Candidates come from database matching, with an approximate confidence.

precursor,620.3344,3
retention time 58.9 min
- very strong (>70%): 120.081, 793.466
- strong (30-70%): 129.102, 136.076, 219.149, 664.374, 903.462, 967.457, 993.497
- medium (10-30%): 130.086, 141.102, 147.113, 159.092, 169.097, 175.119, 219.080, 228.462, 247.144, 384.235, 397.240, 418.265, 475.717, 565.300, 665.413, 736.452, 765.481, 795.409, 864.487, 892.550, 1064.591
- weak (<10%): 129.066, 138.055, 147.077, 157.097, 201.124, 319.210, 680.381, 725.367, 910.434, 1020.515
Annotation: {"y1 +K": 147.113, "y4 +ATV": 418.265, "y5 +M[Oxidation]": 565.300, "y6 +V": 664.374, "y7 +M": 795.409, "y8 +D": 910.434, "y9 +G": 967.457, "b3 +LNR": 384.235, "b6 +LPA": 665.413, "b7 +A": 736.452, "b8 +G": 793.466, "b8++": 397.240, "b9 +V": 892.550, "b11 +GD": 1064.591, "y1-H2O": 129.102, "y1-NH3": 130.086, "y4-NH3++": 201.124, "y9-CH4SO": 903.462, "y9-NH3++": 475.717, "int AG": 129.066, "int PA-CO": 141.102, "int GV": 157.097, "int PA": 169.097, "int M[Oxidation]A": 219.080}
Likeliest peptide: LNRLPAAGVGDMVM[Oxidation]ATVK
Posterior probability: 99%
Elemental formula: C79H139N23O24S2; Precursor mass error: +0.5 ppm; Share of listed intensity explained: 59%; Bonds covered: 11 of 17; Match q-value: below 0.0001; Source protein: Large ribosomal subunit protein uL14 (RPL23, P62829); Position in protein: 49-66; Species: Homo sapiens; Residues whose order the peaks leave open: L1-R3, L4-A6, A15-V17

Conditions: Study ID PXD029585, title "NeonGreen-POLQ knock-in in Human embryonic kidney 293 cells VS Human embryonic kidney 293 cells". Sample origin: Homo sapiens. The sample: strain: HEK-293T; material: nuclear extract; extract: mNeonGreen-Trap immunoprecipitation. The sample was digested using trypsin. Spectra were recorded on Orbitrap Exploris 480 using HCD fragmentation.